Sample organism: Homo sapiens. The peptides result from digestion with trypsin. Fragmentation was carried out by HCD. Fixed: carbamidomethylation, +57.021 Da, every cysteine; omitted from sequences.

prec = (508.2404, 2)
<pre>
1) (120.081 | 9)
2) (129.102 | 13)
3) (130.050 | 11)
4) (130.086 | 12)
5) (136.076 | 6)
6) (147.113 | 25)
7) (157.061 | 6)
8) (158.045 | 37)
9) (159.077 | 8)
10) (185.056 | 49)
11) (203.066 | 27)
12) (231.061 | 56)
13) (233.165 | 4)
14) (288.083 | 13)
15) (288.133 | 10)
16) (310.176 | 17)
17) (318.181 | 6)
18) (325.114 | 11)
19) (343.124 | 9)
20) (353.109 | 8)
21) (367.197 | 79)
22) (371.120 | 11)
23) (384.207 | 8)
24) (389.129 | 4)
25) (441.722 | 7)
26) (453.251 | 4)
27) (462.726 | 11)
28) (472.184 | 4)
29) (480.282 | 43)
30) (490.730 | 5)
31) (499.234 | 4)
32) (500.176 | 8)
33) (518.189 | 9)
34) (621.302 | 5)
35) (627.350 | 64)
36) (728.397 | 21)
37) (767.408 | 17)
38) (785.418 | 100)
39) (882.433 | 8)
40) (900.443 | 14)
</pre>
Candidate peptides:
- N(deam)DGTFIGYK - 99%
PTMs: deamidation on N1; Theoretical neutral mass: 1014.4658 Da; Bond coverage: 8 of 8; From protein: RAC-alpha serine/threonine-protein kinase (AKT1, P31749); Taxon: Homo sapiens; Order taken from the database: none
Fragment matches: {"120.081": "Imm-F", "129.102": "y1-H2O+", "130.086": "y1-NH3+", "136.076": "Imm-Y", "147.113": "y1+", "159.077": "internal GT", "203.066": "a2+", "231.061": "b2+", "288.083": "b3+", "310.176": "y2+", "318.181": "internal FIG", "367.197": "y3+", "371.120": "b4-H2O+", "384.207": "y7-H2O++", "389.129": "b4+", "441.722": "y8-H2O++", "480.282": "y4+", "499.234": "precursor-H2O++", "518.189": "b5-H2O+", "627.350": "y5+", "728.397": "y6+", "767.408": "y7-H2O+", "785.418": "y7+", "882.433": "y8-H2O+", "900.443": "y8+"}